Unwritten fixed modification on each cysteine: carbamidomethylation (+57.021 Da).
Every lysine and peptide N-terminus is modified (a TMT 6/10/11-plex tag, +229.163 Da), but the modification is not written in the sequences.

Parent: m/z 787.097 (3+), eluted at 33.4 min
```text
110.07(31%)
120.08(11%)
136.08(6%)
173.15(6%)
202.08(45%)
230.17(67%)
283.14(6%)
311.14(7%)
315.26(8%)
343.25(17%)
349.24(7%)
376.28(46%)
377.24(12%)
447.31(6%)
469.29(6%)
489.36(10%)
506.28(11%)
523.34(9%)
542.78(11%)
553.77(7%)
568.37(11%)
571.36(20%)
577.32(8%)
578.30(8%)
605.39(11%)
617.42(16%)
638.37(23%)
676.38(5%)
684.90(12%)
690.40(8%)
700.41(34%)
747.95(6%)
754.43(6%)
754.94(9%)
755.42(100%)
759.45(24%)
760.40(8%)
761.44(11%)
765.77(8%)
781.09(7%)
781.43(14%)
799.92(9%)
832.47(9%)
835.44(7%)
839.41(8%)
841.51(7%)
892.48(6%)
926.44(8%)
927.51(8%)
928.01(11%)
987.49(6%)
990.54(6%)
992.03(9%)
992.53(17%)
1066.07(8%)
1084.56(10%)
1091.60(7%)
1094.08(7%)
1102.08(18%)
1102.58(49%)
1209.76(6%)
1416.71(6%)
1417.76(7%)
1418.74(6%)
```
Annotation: 376.28 -> y1 +K | 489.36 -> y2 +L | 617.42 -> y4 +GA | 841.51 -> y6 +SH | 992.53 -> y7 +E(na) | 1091.60 -> y8 +V | 638.37 -> y10²⁺ +AI | 799.92 -> y13²⁺ +AHD | 835.44 -> y14²⁺ +A | 927.51 -> y16²⁺ +AL | 992.03 -> y17²⁺ +E | 377.24 -> b1 +F | 506.28 -> b2 +E | 577.32 -> b3 +A | 690.40 -> b4 +L | 761.44 -> b5 +A | 832.47 -> b6 +A | 1084.56 -> b8 +HD | 542.78 -> b8²⁺ | 578.30 -> b9²⁺ +A | 349.24 -> a1 | 781.09 -> precursor-H2O³⁺ | 781.43 -> precursor-NH3³⁺ | 110.07 -> Imm-H | 120.08 -> Imm-F | 230.17 -> tag ion | 928.01 -> y16²⁺ M+1
Putative peptide: FEALAAHDAIVESHGALK + a sodium ion in place of a proton (+21.982 Da) (site open), 0.90

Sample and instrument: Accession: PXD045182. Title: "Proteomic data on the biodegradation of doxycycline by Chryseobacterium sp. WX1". The sample was obtained from Chryseobacterium sp. P567. Sample conditions: strain: WX1; material: cells; time: 24 h; medium: doxycycline degradation medium. Proteins were cut into peptides with trypsin. The instrument was Orbitrap Exploris 480, and the fragmentation method was HCD.